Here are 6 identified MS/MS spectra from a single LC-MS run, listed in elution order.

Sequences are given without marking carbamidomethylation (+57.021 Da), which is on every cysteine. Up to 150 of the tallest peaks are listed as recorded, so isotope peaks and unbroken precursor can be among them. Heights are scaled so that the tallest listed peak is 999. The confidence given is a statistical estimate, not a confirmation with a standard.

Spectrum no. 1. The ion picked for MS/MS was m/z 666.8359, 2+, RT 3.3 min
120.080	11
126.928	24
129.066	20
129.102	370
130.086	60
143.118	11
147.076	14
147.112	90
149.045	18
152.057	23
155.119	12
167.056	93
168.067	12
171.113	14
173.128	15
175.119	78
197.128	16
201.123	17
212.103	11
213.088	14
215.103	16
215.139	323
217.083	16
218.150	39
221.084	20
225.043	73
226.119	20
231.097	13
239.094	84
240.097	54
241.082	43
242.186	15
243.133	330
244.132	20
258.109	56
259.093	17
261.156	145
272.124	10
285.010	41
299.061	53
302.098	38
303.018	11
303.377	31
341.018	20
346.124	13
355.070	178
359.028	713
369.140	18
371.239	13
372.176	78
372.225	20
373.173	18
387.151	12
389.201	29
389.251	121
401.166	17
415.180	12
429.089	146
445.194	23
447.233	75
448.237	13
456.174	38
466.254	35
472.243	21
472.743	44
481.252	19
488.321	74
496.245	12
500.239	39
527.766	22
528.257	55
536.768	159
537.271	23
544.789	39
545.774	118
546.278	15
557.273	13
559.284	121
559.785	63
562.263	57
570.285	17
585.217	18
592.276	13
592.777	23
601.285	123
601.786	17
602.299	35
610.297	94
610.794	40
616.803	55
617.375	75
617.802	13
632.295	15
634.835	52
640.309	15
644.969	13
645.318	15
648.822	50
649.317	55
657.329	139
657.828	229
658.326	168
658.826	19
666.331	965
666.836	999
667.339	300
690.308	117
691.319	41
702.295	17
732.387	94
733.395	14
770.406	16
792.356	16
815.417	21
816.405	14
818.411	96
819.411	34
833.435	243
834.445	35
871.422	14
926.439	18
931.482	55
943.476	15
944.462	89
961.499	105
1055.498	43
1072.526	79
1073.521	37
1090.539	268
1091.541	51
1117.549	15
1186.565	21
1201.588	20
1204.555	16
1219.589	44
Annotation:
* 147.112 = y1
* 261.156 = y2
* 389.251 = y3
* 488.321 = y4
* 617.375 = y5
* 732.387 = y6
* 833.435 = y7
* 961.499 = y8
* 481.252 = y8^2+
* 1090.539 = y9
* 545.774 = y9^2+
* 1219.589 = y10
* 610.297 = y10^2+
* 243.133 = b2
* 372.176 = b3
* 500.239 = b4
* 601.285 = b5
* 1072.526 = b9
* 536.768 = b9^2+
* 1186.565 = b10
* 129.102 = y1-18
* 130.086 = y1-17
* 244.132 = y2-17
* 371.239 = y3-18
* 372.225 = y3-17
* 815.417 = y7-18
* 816.405 = y7-17
* 943.476 = y8-18
* 944.462 = y8-17
* 472.243 = y8-18^2+
* 472.743 = y8-17^2+
* 1201.588 = y10-18
* 1055.498 = b9-17
* 527.766 = b9-18^2+
* 528.257 = b9-17^2+
* 215.139 = a2
* 657.828 = parent-18^2+
* 666.836 = parent^2+
* 217.083 = int(TD)
* 231.097 = int(EE-28)
* 240.097 = int(EQ-18)
* 241.082 = int(EE-18)
* 258.109 = int(EQ)
* 259.093 = int(EE)
* 346.124 = int(TDE)
* 369.140 = int(EEQ-18)
* 387.151 = int(EEQ)
* 445.194 = int(TDEV)
* 537.271 = b9^2+ isotope
* 546.278 = y9^2+ isotope
* 610.794 = y10^2+ isotope
* 658.326 = parent-18^2+ isotope
* 658.826 = parent-18^2+ 2nd isotope
* 667.339 = parent^2+ isotope
* 733.395 = y6 isotope
* 834.445 = y7 isotope
* 1073.521 = b9 isotope
* 1091.541 = y9 isotope
Best match: LEEQTDEVKNK
ID confidence: 99%

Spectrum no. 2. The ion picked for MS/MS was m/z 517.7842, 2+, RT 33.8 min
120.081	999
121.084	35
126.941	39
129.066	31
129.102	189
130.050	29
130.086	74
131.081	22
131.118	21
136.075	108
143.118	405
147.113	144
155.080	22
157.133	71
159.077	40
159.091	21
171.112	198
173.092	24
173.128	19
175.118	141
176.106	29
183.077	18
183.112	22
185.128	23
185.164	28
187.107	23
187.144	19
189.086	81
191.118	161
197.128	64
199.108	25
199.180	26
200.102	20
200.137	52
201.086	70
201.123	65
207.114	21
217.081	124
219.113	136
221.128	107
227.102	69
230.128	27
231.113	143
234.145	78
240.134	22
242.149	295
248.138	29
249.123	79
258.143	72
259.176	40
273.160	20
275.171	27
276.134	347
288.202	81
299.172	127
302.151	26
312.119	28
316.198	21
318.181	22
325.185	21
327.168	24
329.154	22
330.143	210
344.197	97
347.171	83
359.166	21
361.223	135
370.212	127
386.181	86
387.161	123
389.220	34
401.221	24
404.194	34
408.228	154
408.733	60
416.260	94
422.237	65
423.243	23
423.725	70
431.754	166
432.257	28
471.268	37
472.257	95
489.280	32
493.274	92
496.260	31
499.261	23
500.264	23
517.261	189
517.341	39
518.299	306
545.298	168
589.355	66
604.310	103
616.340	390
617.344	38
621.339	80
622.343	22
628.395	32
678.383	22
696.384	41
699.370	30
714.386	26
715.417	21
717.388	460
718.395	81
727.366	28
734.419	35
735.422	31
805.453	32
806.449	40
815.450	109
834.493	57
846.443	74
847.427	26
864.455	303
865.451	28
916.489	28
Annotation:
* 175.118 = y1
* 288.202 = y2
* 416.260 = y3
* 545.298 = y4
* 616.340 = y5
* 717.388 = y6
* 864.455 = y7
* 171.112 = b2
* 318.181 = b3
* 699.370 = y6-18
* 846.443 = y7-18
* 847.427 = y7-17
* 423.725 = y7-18^2+
* 401.221 = b4-18
* 472.257 = b5-18
* 143.118 = a2
* 120.081 = imm F
* 121.084 = imm F isotope
* 617.344 = y5 isotope
* 718.395 = y6 isotope
* 865.451 = y7 isotope
Best match: GLFTAEQLR
ID confidence: 99%

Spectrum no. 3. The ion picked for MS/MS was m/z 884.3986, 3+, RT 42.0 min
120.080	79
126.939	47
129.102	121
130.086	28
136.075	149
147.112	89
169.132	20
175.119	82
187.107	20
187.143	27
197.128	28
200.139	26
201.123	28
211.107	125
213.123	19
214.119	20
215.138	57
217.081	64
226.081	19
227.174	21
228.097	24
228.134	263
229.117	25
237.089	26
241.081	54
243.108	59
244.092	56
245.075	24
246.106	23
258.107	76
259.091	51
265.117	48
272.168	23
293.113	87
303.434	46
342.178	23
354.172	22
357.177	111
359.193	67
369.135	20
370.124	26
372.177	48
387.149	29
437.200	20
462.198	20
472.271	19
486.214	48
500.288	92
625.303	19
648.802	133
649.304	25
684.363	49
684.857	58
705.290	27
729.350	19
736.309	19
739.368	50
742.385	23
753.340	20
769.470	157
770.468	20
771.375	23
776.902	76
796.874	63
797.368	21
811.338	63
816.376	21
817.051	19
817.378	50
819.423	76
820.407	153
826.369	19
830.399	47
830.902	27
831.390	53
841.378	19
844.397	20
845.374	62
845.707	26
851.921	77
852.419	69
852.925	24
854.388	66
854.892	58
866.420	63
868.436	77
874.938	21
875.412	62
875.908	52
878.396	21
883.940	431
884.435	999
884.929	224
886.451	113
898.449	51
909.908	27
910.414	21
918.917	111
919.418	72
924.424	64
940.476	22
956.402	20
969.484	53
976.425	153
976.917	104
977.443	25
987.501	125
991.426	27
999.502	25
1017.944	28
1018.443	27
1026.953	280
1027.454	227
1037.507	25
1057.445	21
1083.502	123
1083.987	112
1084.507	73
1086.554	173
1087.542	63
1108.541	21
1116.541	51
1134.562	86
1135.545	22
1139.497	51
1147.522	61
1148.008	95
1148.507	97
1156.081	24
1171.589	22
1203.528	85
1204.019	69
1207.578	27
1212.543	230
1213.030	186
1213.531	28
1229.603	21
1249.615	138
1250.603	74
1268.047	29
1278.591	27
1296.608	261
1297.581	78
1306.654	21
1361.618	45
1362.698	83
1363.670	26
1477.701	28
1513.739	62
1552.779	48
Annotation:
* 147.112 = y1
* 500.288 = y5
* 769.470 = y7
* 999.502 = y9
* 1086.554 = y10
* 1249.615 = y11
* 625.303 = y11^2+
* 1362.698 = y12
* 1477.701 = y13
* 739.368 = y13^2+
* 796.874 = y14^2+
* 854.388 = y15^2+
* 918.917 = y16^2+
* 976.425 = y17^2+
* 1026.953 = y18^2+
* 1083.502 = y19^2+
* 1148.008 = y20^2+
* 1212.543 = y21^2+
* 228.134 = b2
* 357.177 = b3
* 486.214 = b4
* 129.102 = y1-18
* 130.086 = y1-17
* 201.123 = y2-17
* 845.374 = y15-18^2+
* 909.908 = y16-18^2+
* 1017.944 = y18-18^2+
* 1139.497 = y20-17^2+
* 1203.528 = y21-18^2+
* 1268.047 = y22-17^2+
* 211.107 = b2-17
* 200.139 = a2
* 878.396 = parent-18^3+
* 187.143 = int(LT-28)
* 197.128 = int(LT-18)
* 215.138 = int(LT)
* 217.081 = int(TD)
* 229.117 = int(DL)
* 241.081 = int(EE-18)
* 245.075 = int(DE)
* 258.107 = int(QE)
* 259.091 = int(EE)
* 372.177 = int(EEL)
* 387.149 = int(QEE)
* 136.075 = imm Y
* 770.468 = y7 isotope
* 854.892 = y15^2+ isotope
* 910.414 = y16-18^2+ isotope
* 919.418 = y16^2+ isotope
* 1018.443 = y18-18^2+ isotope
* 1027.454 = y18^2+ isotope
* 1148.507 = y20^2+ isotope
Best match: VQEELTDEDDDLYSDDLRPGQAK
ID confidence: 90%

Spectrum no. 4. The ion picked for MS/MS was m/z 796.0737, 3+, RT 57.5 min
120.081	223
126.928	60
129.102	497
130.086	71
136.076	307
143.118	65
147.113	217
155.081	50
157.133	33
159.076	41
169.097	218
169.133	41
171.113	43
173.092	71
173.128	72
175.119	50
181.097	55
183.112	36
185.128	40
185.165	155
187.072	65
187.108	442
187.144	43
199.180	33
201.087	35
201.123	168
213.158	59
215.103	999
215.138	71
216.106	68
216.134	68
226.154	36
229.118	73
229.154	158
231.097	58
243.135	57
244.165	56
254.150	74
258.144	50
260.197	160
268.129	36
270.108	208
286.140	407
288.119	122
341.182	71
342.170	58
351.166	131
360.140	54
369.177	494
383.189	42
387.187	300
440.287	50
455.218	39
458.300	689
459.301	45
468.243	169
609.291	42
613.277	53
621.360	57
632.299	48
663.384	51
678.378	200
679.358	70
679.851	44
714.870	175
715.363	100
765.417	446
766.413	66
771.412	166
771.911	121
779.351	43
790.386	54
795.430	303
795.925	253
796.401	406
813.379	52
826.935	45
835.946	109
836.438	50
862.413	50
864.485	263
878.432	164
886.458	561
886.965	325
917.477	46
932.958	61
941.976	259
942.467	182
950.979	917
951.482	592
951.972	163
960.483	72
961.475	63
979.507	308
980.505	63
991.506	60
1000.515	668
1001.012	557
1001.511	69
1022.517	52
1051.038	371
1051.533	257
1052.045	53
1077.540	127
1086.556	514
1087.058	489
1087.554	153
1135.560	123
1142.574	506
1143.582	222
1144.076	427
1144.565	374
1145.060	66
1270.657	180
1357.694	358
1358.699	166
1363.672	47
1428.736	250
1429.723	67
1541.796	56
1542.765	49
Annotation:
* 147.113 = y1
* 260.197 = y2
* 458.300 = y4
* 621.360 = y5
* 678.378 = y6
* 765.417 = y7
* 864.485 = y8
* 979.507 = y9
* 1142.574 = y10
* 1270.657 = y11
* 1357.694 = y12
* 679.358 = y12^2+
* 1428.736 = y13
* 714.870 = y13^2+
* 771.412 = y14^2+
* 835.946 = y15^2+
* 886.458 = y16^2+
* 950.979 = y17^2+
* 1000.515 = y18^2+
* 1051.038 = y19^2+
* 1086.556 = y20^2+
* 1144.076 = y21^2+
* 215.103 = b2
* 286.140 = b3
* 387.187 = b4
* 129.102 = y1-18
* 130.086 = y1-17
* 440.287 = y4-18
* 826.935 = y15-18^2+
* 941.976 = y17-18^2+
* 991.506 = y18-18^2+
* 1077.540 = y20-18^2+
* 1135.560 = y21-17^2+
* 268.129 = b3-18
* 369.177 = b4-18
* 468.243 = b5-18
* 187.108 = a2
* 258.144 = a3
* 790.386 = parent-17^3+
* 155.081 = int(AT-18)
* 157.133 = int(LA-28)
* 159.076 = int(AS)
* 173.092 = int(AT)
* 173.128 = int(TV-28)
* 183.112 = int(TV-18)
* 185.128 = int(LA)
* 187.072 = int(DA)
* 187.144 = int(TL-28)
* 201.123 = int(TV)
* 215.138 = int(TL)
* 216.134 = int(SK)
* 229.118 = int(VE)
* 231.097 = int(ET)
* 243.135 = int(EL)
* 270.108 = int(DAT-18)
* 288.119 = int(DAT)
* 360.140 = int(ETE)
* 136.076 = imm Y
* 216.106 = b2 isotope
* 459.301 = y4 isotope
* 771.911 = y14^2+ isotope
* 886.965 = y16^2+ isotope
* 951.482 = y17^2+ isotope
* 980.505 = y9 isotope
* 1001.012 = y18^2+ isotope
* 1001.511 = y18^2+ 2nd isotope
* 1051.533 = y19^2+ isotope
* 1087.058 = y20^2+ isotope
* 1087.554 = y20^2+ 2nd isotope
* 1143.582 = y10 isotope
* 1358.699 = y12 isotope
Best match: VDATVETELASKYDVSGYPTLK
ID confidence: 99%

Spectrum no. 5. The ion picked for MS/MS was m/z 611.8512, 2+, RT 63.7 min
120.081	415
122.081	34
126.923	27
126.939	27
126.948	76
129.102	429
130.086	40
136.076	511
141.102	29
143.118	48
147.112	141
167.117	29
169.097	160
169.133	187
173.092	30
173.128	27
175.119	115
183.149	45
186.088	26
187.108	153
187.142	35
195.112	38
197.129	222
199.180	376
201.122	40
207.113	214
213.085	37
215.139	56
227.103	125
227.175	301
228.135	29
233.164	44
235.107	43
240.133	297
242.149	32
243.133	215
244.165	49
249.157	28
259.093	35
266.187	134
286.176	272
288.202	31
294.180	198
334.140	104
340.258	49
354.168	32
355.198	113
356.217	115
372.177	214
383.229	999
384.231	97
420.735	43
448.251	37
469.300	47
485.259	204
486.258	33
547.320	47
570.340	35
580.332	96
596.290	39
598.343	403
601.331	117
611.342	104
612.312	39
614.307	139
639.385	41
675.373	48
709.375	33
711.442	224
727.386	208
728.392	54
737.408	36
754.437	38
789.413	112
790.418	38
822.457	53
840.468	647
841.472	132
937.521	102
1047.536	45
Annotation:
* 286.176 = y3
* 383.229 = y4
* 227.175 = b2
* 340.258 = b3
* 469.300 = b4
* 598.343 = b5
* 840.468 = b7
* 937.521 = b8
* 580.332 = b5-18
* 822.457 = b7-18
* 199.180 = a2
* 294.180 = int(PPV)
* 354.168 = int(IEE-18)
* 356.217 = int(IIE)
* 372.177 = int(IEE)
* 485.259 = int(IIEE)
* 384.231 = y4 isotope
* 841.472 = b7 isotope
Best match: IIIEEIEPPVA
ID confidence: 95%

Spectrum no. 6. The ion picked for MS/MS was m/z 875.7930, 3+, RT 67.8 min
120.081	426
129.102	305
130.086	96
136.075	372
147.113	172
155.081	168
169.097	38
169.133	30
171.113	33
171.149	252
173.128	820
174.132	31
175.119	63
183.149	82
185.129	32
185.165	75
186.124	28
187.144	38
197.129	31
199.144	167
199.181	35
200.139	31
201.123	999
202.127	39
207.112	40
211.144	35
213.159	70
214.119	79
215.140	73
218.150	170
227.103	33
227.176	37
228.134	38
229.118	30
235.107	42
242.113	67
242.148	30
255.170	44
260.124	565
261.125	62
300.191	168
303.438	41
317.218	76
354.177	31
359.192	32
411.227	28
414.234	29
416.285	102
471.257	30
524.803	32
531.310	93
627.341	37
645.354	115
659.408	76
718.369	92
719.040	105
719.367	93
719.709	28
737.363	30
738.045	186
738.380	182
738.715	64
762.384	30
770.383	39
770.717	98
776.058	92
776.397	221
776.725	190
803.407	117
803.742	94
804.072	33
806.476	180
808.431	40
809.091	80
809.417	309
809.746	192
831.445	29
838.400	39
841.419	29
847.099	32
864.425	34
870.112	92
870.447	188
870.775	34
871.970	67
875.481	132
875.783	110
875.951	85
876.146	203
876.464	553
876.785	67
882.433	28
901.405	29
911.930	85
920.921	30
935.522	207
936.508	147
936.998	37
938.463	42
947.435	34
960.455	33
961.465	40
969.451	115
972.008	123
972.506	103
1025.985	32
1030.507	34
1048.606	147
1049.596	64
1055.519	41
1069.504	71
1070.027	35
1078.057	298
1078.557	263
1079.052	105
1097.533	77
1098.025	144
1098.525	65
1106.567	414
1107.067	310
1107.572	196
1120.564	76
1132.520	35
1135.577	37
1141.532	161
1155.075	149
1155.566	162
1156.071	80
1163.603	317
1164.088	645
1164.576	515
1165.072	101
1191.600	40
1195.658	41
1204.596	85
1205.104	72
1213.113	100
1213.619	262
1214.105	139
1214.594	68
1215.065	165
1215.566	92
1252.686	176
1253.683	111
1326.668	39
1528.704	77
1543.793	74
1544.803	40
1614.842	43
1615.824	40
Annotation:
* 147.113 = y1
* 218.150 = y2
* 317.218 = y3
* 416.285 = y4
* 531.310 = y5
* 659.408 = y6
* 806.476 = y7
* 935.522 = y8
* 1048.606 = y9
* 524.803 = y9^2+
* 1195.658 = y10
* 1252.686 = y11
* 1543.793 = y13
* 1614.842 = y14
* 871.970 = y15^2+
* 936.508 = y16^2+
* 972.008 = y17^2+
* 1078.057 = y19^2+
* 1106.567 = y20^2+
* 1163.603 = y21^2+
* 776.058 = y21^3+
* 1213.113 = y22^2+
* 201.123 = b2
* 300.191 = b3
* 414.234 = b4
* 471.257 = b5
* 1155.075 = b21^2+
* 1204.596 = b22^2+
* 129.102 = y1-18
* 130.086 = y1-17
* 200.139 = y2-18
* 173.128 = a2
* 870.112 = parent-17^3+
* 875.783 = parent^3+
* 155.081 = int(GP)
* 171.113 = int(VA)
* 171.149 = int(VV-28)
* 185.165 = int(LV-28)
* 186.124 = int(VN-28)
* 199.144 = int(VV)
* 207.112 = int(AY-28)
* 213.159 = int(LV)
* 214.119 = int(VN)
* 235.107 = int(AY)
* 120.081 = imm F
* 136.075 = imm Y
* 174.132 = a2 isotope
* 202.127 = b2 isotope
* 776.397 = y21^3+ isotope
* 776.725 = y21^3+ 2nd isotope
* 870.447 = parent-17^3+ isotope
* 870.775 = parent-17^3+ 2nd isotope
* 972.506 = y17^2+ isotope
* 1078.557 = y19^2+ isotope
* 1079.052 = y19^2+ 2nd isotope
* 1107.067 = y20^2+ isotope
* 1107.572 = y20^2+ 2nd isotope
* 1205.104 = b22^2+ isotope
* 1213.619 = y22^2+ isotope
* 1253.683 = y11 isotope
* 1544.803 = y13 isotope
Best match: SLVNGPDAEKAYQGFLEFKDVVAK
ID confidence: 99%

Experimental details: The peptides result from digestion with trypsin. Ion dissociation was performed by HCD.